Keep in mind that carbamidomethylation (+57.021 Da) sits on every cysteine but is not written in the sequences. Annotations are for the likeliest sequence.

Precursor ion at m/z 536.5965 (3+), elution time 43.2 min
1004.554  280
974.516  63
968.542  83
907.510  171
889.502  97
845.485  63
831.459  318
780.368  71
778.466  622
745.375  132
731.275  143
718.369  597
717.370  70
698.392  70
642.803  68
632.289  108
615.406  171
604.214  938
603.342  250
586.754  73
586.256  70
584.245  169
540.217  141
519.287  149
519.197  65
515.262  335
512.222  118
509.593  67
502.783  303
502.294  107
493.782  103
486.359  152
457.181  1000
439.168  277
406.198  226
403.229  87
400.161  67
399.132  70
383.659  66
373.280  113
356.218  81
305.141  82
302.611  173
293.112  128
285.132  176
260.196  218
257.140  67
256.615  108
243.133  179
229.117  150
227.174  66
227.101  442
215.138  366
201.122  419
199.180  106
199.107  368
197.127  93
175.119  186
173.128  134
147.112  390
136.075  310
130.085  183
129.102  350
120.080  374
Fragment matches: y1 +K 147.11, y2 +I 260.20, y3 +L 373.28, y4 +L 486.36, y5 +E 615.41, y6 +Y 778.47, y7 +E 907.51, y8 +P 1004.55, y8++ 502.78, b2 +HF 285.13, b3 +N(+0.98) 400.16, b4 +G 457.18, b5 +M(+15.99) 604.21, b5++ 302.61, y1-H2O 129.10, y1-NH3 130.09, y7-H2O 889.50, y8-H2O++ 493.78, b4-H2O 439.17, b5-CH4SO 540.22, a2 257.14, precursor-CH4SO+++ 515.26, internal-PE-CO 199.11, internal-LL-CO 199.18, internal-EL-CO 215.14, internal-PE 227.10, internal-LL 227.17, internal-EL 243.13, internal-EY 293.11, internal-ELL 356.22, internal-YEL 406.20, internal-PEYEL 632.29, internal-PEYELL 745.38, immonium F 120.08, immonium Y 136.08
Candidates:
- HFN(+0.98)GM(+15.99)PEYELLIK, 0.99
Formula: C74H110N16O22S
Bonds covered: 11 of 12
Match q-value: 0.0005
Source protein: Vitellogenin-1 (vit-1, P55155)
Residues whose order the peaks leave open: H1-F2

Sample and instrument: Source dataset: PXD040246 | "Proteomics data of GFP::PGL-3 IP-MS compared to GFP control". Sample from Caenorhabditis elegans. Sample conditions: material: embryos; treatment: heat stress (26 °C); extract: GFP-Trap immunoprecipitation. Proteins were digested with trypsin. Tandem mass spectra were obtained on Orbitrap Exploris 480 by means of HCD fragmentation.